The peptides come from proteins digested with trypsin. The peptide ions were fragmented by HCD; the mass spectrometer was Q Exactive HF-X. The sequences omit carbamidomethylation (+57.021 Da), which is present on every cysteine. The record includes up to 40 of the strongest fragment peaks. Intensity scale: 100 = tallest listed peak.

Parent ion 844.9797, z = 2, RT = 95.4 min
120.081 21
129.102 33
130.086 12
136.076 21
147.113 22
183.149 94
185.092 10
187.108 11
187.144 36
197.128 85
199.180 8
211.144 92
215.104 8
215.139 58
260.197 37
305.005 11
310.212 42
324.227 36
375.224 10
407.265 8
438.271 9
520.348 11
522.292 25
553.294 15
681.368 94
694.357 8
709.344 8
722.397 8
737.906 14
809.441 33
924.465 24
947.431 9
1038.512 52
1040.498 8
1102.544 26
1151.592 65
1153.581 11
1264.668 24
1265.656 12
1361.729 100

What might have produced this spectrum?
#1 ITIPLLNDSSIFDLK | secure

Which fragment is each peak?
- 120.081: imm. F
- 129.102: y1-H2O
- 130.086: y1-NH3
- 147.113: y1
- 183.149: int IP-CO
- 187.144: a2
- 197.128: b2-H2O
- 211.144: int IP
- 215.139: b2
- 260.197: y2
- 310.212: b3-H2O
- 324.227: int IPL
- 375.224: y3
- 407.265: b4-H2O
- 438.271: int PLLN
- 520.348: b5-H2O
- 522.292: y4
- 553.294: int PLLND
- 681.368: y12++
- 737.906: y13++
- 809.441: y7
- 924.465: y8
- 1038.512: y9
- 1151.592: y10
- 1264.668: y11
- 1361.729: y12

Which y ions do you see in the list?
y1, y2, y3, y4, y7, y8, y9, y10, y11, y12 and y13.

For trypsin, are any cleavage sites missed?
It has none.